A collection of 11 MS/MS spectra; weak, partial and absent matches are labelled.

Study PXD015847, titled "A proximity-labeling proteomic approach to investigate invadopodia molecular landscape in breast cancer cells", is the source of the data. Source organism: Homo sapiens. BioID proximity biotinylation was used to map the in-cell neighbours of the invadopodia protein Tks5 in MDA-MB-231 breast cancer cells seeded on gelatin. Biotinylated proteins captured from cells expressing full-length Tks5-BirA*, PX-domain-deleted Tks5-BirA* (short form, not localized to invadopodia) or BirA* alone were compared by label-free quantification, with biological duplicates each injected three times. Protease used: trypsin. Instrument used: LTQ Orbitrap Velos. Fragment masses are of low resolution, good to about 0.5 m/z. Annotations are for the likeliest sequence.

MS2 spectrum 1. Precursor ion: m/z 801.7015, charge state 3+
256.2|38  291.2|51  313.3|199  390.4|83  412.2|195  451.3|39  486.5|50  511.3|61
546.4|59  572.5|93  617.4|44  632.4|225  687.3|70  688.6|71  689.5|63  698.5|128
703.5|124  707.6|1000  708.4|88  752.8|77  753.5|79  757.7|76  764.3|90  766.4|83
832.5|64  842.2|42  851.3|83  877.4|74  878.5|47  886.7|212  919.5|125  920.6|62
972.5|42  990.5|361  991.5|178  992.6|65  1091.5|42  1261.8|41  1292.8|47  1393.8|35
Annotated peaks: 632.4 -> y6; 703.5 -> y7 +A; 832.5 -> y8 +E; 919.5 -> y9 +S; 1091.5 -> y11 +TA; 764.3 -> y15++; 877.4 -> b8; 851.3 -> b16++; 886.7 -> b17++ +A; 313.3 -> b3-NH3; 842.2 -> b16-H2O++; 698.5 -> b13-H2O++ or y14-H2O++; 707.6 -> y14++ or b13++; 990.5 -> y10 or b9; 878.5 -> b8 isotope
Peptide call: (+57.02)-GSKSEDSELPPQTASEAPSEGSR
Conf.: very low
Other contenders: GSKSE(+57.02)DSELPPQTASEAPSEGSR (very low); GSK(+57.02)SEDSELPPQTASEAPSEGSR (very low); GSKSED(+57.02)SELPPQTASEAPSEGSR (very low)

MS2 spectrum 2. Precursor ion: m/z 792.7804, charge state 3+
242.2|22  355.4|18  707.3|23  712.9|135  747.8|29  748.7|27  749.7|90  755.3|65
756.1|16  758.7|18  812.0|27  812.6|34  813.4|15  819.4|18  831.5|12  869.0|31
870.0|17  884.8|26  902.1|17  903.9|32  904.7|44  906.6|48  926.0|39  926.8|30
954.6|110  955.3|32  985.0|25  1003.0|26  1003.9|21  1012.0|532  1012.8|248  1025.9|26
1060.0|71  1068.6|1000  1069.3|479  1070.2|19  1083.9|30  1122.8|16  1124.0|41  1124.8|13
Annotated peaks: 1068.6 -> y9; 812.6 -> y14++; 869.0 -> y15++ +L; 926.0 -> y16++ +N; 954.6 -> y17++ +G; 1012.0 -> y18++ +N; 755.3 -> y20+++ +QL; 242.2 -> b2 +LQ
Peptide call: LQLNGNLQ(+0.98)LELAQVLAQERPK
Conf.: very low
Other contenders: LQLNGN(+0.98)LQLELAQVLAQERPK (very low); LQLNGNLQLELAQ(+0.98)VLAQERPK (very low); LQLNGNLQLELAQVLAQ(+0.98)ERPK (very low)

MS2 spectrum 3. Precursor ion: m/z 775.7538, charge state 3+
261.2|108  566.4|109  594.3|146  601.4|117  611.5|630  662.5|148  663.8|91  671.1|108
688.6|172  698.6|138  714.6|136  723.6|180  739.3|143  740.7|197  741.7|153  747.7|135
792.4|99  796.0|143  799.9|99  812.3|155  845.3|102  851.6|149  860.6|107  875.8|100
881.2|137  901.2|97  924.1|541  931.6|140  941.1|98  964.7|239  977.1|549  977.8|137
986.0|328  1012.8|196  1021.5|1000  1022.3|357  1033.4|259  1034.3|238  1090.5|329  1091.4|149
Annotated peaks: 261.2 -> y2 +NK; 601.4 -> y5 +NLL; 688.6 -> y6 +S; 851.6 -> b8; 964.7 -> b9 +I; 698.6 -> b13++; 1033.4 -> b19++; 1090.5 -> b20++ +N; 1021.5 -> y19++ or b10
Peptide call: (+57.02)-NLAGPVEIIGNIM(+15.99)EISNLLNK
Conf.: very low

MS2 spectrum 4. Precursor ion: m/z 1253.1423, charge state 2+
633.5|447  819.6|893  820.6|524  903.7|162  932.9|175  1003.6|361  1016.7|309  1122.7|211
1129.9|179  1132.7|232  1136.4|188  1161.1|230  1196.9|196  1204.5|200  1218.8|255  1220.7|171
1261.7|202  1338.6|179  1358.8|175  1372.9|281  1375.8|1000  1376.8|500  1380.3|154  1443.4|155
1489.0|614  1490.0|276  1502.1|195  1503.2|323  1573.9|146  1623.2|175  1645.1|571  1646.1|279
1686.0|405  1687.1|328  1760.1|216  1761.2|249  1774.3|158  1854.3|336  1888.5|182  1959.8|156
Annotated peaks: 633.5 -> y5; 819.6 -> y7 +SV; 932.9 -> y8 +L; 1003.6 -> y9 +A; 1132.7 -> y10 +E; 1261.7 -> y11 +E; 1376.8 -> y12 +N(+0.98); 1016.7 -> b10; 1129.9 -> b11 +I; 1503.2 -> b14 +N(+0.98)EE; 1573.9 -> b15 +A; 1774.3 -> b17 +LS; 1358.8 -> y12-H2O; 820.6 -> y7 isotope
Peptide call: FLTALAQDGVIN(+0.98)EEALSVTELDR
Conf.: low
Other contenders: FLTALAQDGVINEEALSVTELDR isolated at M+1 (low); FLTALAQ(+0.98)DGVINEEALSVTELDR (very low)

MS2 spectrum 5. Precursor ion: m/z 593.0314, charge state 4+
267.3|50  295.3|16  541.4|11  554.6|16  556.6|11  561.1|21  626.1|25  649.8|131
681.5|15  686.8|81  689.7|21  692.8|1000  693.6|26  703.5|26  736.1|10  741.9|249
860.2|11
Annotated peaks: 649.8 -> y17+++; 692.8 -> y18+++ +E; 741.9 -> b19+++; 267.3 -> a2; 686.8 -> y18-NH3+++ or y18-H2O+++
Peptide call: FFEARPED(+57.02)VNPPKEDYGSSK
Conf.: very low
Other contenders: FFEARPE(+57.02)DVNPPKEDYGSSK (very low); FFE(+57.02)ARPEDVNPPKEDYGSSK (very low); FFEARPEDVNPPKED(+57.02)YGSSK (very low)

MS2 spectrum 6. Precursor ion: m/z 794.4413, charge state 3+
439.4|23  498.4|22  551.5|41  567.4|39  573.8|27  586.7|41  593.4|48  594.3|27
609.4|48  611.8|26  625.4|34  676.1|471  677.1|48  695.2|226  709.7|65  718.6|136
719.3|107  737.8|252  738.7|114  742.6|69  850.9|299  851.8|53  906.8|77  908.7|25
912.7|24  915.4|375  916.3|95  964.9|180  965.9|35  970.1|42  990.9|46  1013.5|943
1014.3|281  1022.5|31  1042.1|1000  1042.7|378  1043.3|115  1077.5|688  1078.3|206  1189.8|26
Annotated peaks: 1189.8 -> y10; 709.7 -> y12++ +N(+0.98)I; 737.8 -> y13++ +G; 850.9 -> y15++ +II; 915.4 -> y16++ +E; 964.9 -> y17++ +V; 1013.5 -> y18++ +P; 676.1 -> y18+++; 1042.1 -> y19++ +G; 695.2 -> y19+++; 1077.5 -> y20++ +A
Peptide call: NLAGPVEIIGN(+0.98)IMEISNLLNKK
Conf.: low
Other contenders: NLAGPVEIIGNIMEISN(+0.98)LLNKK (very low); NLAGPVEIIGNIMEISNLLN(+0.98)KK (very low)

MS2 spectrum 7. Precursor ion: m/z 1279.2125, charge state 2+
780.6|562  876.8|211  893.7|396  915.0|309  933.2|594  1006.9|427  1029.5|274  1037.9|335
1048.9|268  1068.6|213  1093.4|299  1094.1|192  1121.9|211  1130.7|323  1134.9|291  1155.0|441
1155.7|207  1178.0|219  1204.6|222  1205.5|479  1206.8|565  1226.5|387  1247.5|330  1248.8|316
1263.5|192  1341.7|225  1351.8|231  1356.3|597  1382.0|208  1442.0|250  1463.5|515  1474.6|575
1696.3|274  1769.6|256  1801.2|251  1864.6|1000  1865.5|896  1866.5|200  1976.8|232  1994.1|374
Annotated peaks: 780.6 -> y6; 893.7 -> y7 +L; 1006.9 -> y8 +L; 1134.9 -> y9 +Q; 1696.3 -> y14; 1037.9 -> y18++; 1351.8 -> b13; 876.8 -> y7-NH3
Peptide call: LLAGQPLPAEM(+15.99)TLAQLLTLLYDR isolated at M+1
Conf.: moderate

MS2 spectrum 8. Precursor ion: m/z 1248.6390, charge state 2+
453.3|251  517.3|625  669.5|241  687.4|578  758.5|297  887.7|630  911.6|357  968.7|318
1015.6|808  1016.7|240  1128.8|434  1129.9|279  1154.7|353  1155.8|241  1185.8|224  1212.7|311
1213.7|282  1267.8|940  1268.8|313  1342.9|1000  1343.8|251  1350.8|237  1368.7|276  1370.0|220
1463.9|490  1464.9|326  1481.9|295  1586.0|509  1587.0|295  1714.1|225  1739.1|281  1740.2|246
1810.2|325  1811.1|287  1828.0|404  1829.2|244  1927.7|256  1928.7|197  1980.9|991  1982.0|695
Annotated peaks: 517.3 -> y4; 687.4 -> y6 +GI; 758.5 -> y7 +A; 887.7 -> y8 +E; 1015.6 -> y9 +Q; 1128.8 -> y10 +L; 1342.9 -> y12 +IT; 1586.0 -> y14 +GW; 1714.1 -> y15 +Q; 1828.0 -> y16 +N; 669.5 -> b6; 911.6 -> b8 +NQ; 968.7 -> b9 +G; 1154.7 -> b10 +W; 1267.8 -> b11 +I; 1368.7 -> b12 +T; 1481.9 -> b13 +L; 1739.1 -> b15 +QE; 1212.7 -> y11-NH3; 453.3 -> b4-H2O; 1350.8 -> b12-H2O; 1463.9 -> b13-H2O; 1016.7 -> y9 isotope; 1129.9 -> y10 isotope; 1155.8 -> b10 isotope; 1213.7 -> y11-NH3 isotope; 1268.8 -> b11 isotope; 1343.8 -> y12 isotope; 1464.9 -> b13-H2O isotope; 1587.0 -> y14 isotope; 1740.2 -> b15 isotope; 1829.2 -> y16 isotope
Peptide call: (+26.02)-VEESVVNQGWITLQEAGINLDR
Conf.: high
PTMs: an acetaldehyde adduct on the N-terminus
Error: -0.9 ppm

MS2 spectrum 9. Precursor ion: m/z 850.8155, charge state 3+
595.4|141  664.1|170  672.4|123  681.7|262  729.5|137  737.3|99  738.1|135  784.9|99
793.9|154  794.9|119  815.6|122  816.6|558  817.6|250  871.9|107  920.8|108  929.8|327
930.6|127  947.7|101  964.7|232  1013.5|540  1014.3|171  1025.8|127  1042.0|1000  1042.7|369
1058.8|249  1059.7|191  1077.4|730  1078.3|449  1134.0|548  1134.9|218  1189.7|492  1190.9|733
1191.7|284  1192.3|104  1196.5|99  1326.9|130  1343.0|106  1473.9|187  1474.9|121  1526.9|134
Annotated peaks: 729.5 -> y6; 816.6 -> y7 +S; 929.8 -> y8 +I; 1058.8 -> y9 +E; 1189.7 -> y10 +M; 1473.9 -> y13 +GNI; 737.3 -> y13++; 793.9 -> y14++ +I; 1013.5 -> y18++; 1042.0 -> y19++ +G; 1077.4 -> y20++ +A; 1134.0 -> y21++ +L; 1190.9 -> y22++ +N; 681.7 -> b13++; 947.7 -> b9-NH3; 672.4 -> b13-H2O++; 595.4 -> y10++ or a6; 964.7 -> y17++ or b9; 817.6 -> y7 isotope; 930.6 -> y8 isotope; 1474.9 -> y13 isotope
Peptide call: (+42.01)-KNLAGPVEIIGNIMEISNLLNKK
Conf.: high
PTMs: acetylation on the N-terminus
Molecular formula: C113H196N30O34S
Error: -0.2 ppm

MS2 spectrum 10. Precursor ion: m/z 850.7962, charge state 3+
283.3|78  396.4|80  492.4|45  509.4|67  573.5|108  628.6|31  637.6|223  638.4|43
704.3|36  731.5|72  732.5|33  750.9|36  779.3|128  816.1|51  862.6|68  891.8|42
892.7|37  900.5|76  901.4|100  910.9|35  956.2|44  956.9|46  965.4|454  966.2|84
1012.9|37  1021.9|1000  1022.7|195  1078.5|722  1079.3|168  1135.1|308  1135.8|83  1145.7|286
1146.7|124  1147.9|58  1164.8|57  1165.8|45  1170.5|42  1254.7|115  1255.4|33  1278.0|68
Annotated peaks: 731.5 -> y7; 1145.7 -> y10 +PWM; 573.5 -> y10++; 637.6 -> y11++ +K; 779.3 -> y14++ +GII; 900.5 -> y16++ +QD; 965.4 -> y17++ +E; 1021.9 -> y18++ +L; 1078.5 -> y19++ +L; 1135.1 -> y20++ +L; 1170.5 -> y21++ +A; 283.3 -> b3 +(+26.02)-QGA; 396.4 -> b4 +L; 509.4 -> b5 +L; 1164.8 -> b11; 1278.0 -> b12 +I; 910.9 -> b16++; 628.6 -> y11-H2O++; 956.2 -> y17-H2O++; 492.4 -> b5-NH3; 732.5 -> y7 isotope; 1146.7 -> y10 isotope; 1165.8 -> b11 isotope
Peptide call: (+26.02)-QGALLLEQDGIIKPWMGGEISLR
Conf.: high
PTMs: an acetaldehyde adduct on the N-terminus
Error: -0.3 ppm

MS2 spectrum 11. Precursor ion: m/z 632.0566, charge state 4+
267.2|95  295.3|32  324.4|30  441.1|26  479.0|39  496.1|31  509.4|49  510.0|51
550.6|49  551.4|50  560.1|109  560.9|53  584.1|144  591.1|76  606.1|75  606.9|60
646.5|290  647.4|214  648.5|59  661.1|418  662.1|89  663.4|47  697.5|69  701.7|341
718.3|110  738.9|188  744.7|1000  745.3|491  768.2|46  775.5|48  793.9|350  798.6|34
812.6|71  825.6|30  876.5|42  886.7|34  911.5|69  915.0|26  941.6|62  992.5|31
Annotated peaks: 697.5 -> y6; 812.6 -> y7 +D; 941.6 -> y8 +E; 661.1 -> y11++ +PPK(+57.02); 718.3 -> y12++ +N; 701.7 -> y18+++; 744.7 -> y19+++ +E; 793.9 -> y20+++ +F; 295.3 -> b2 +FF; 992.5 -> b8; 915.0 -> b15++; 267.2 -> a2
Peptide call: FFEARPEDVNPPK(+57.02)EDYGSSKR
Conf.: very low
Other contenders: FFEARPEDVNPPKE(+57.02)DYGSSKR (very low); FFEARPED(+57.02)VNPPKEDYGSSKR (very low); FFEARPEDVNPPKED(+57.02)YGSSKR (very low)